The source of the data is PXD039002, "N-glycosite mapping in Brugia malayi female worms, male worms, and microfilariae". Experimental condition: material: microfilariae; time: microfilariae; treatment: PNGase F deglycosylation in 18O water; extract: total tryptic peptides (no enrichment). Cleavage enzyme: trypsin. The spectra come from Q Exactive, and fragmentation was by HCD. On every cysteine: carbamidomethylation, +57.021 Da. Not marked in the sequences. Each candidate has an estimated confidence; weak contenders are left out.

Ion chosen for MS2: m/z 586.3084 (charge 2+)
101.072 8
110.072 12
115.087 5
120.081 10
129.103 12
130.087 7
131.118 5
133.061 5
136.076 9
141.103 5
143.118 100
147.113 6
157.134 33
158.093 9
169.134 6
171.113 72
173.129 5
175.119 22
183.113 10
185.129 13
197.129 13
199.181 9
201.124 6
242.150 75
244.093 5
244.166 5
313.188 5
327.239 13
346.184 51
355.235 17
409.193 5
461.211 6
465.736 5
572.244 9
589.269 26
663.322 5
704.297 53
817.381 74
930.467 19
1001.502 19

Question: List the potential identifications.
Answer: GIAILDQDGNR
Match confidence: confident

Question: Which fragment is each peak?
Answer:
  175.119 y1
  346.184 y3
  461.211 y4
  589.269 y5
  704.297 y6
  817.381 y7
  409.193 y7^2
  930.467 y8
  465.736 y8^2
  1001.502 y9
  171.113 b2
  242.150 b3
  355.235 b4
  158.093 y1-NH3
  572.244 y5-NH3
  143.118 a2
  327.239 a4
  157.134 IA-CO internal
  185.129 IA internal
  244.093 DQ internal
  101.072 immonium Q

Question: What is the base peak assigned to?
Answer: The ion a2 accounts for m/z 143.118: the first 2 residues (GI), charge 1+, minus CO.

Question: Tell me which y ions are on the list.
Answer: y1, y3, y4, y5, y6, y7, y8 and y9.